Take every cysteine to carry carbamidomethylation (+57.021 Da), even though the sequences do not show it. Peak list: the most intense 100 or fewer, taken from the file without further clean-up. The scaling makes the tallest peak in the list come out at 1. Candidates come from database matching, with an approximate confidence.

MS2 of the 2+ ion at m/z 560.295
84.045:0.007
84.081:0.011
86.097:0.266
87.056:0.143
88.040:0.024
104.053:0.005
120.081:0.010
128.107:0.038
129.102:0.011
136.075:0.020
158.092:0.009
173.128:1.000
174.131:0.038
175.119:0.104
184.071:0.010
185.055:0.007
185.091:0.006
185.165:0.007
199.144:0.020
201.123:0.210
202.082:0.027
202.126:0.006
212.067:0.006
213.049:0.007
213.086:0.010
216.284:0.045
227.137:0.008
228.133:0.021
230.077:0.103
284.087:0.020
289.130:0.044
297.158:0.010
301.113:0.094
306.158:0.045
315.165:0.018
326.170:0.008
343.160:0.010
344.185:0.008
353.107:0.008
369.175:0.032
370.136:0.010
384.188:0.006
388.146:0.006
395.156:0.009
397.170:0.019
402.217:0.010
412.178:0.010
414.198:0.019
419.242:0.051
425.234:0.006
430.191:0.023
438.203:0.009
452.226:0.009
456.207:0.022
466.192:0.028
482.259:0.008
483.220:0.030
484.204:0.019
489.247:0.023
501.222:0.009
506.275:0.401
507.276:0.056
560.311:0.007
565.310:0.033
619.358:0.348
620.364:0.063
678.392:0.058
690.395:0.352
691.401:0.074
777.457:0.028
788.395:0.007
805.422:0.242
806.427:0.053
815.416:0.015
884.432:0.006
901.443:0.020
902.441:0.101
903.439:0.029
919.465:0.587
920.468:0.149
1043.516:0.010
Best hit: SLNDAISLMR
Assignment confidence: 0.99
Elemental formula: C46H82N14O16S
Share of listed intensity explained: 89%
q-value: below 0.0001
Marked peaks: 86.097 -> L/I immonium; 87.056 -> N immonium; 88.040 -> D immonium; 104.053 -> M immonium; 158.092 -> y1-NH3; 173.128 -> a2; 174.131 -> a2 13C; 175.119 -> y1; 201.123 -> b2; 202.082 -> ND-CO internal; 202.126 -> b2 13C; 228.133 -> LN internal; 230.077 -> ND internal; 289.130 -> y2-NH3; 297.158 -> b3-H2O; 301.113 -> NDA internal; 306.158 -> y2; 315.165 -> b3; 343.160 -> LND internal; 402.217 -> y3-NH3; 412.178 -> b4-H2O; 414.198 -> LNDA internal; 419.242 -> y3; 430.191 -> b4; 483.220 -> b5-H2O; 484.204 -> b5-NH3; 489.247 -> y4-NH3; 506.275 -> y4; 507.276 -> y4 13C; 619.358 -> y5; 620.364 -> y5 13C; 690.395 -> y6; 691.401 -> y6 13C; 788.395 -> y7-NH3; 805.422 -> y7; 806.427 -> y7 13C; 902.441 -> y8-NH3; 903.439 -> y8-NH3 13C; 919.465 -> y8; 920.468 -> y8 13C

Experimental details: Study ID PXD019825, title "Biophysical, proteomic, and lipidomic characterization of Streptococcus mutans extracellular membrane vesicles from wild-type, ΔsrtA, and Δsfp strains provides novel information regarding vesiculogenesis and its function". Species of origin: Streptococcus mutans serotype C. Recorded for this sample: material: cytoplasmic membrane; medium: Terleckyj defined medium; genotype: sfp deletion. Digest: trypsin. Tandem mass spectra were obtained on Q Exactive HF.